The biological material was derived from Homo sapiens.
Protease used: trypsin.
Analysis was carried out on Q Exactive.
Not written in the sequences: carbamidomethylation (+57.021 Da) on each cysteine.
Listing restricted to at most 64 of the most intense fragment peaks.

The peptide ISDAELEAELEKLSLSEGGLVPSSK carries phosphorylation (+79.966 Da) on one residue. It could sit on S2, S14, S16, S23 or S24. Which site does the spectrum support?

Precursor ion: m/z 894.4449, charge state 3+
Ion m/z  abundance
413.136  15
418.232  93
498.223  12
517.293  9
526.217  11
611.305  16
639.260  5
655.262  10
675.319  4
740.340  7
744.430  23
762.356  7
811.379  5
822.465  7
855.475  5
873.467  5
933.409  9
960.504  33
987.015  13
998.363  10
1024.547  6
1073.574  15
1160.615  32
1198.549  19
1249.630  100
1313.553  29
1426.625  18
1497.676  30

Putting the modification on S2 matches y16^2 at 822.465, y19^2 at 987.015 and y12 at 1160.615; putting it on S14 does not. y10 at 960.504, y11 at 1073.574 and y12 at 1160.615 can be matched with the modification on S2, but not with it on S16. Putting the modification on S2 matches y4 at 418.232, y10 at 960.504 and y12 at 1160.615; putting it on S23 does not. It sits on S2: IS(+79.97)DAELEAELEKLSLSEGGLVPSSK.

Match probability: 99%
Peaks accounted for: 418.232 (y4), 960.504 (y10), 1160.615 (y12), 744.430 (y8), 611.305 (b6-H3PO4), 1073.574 (y11), 987.015 (y19^2), 498.223 (b5-H3PO4), 517.293 (y5), 740.340 (b7-H3PO4), 822.465 (y16^2), 873.467 (y9), 811.379 (b8-H3PO4)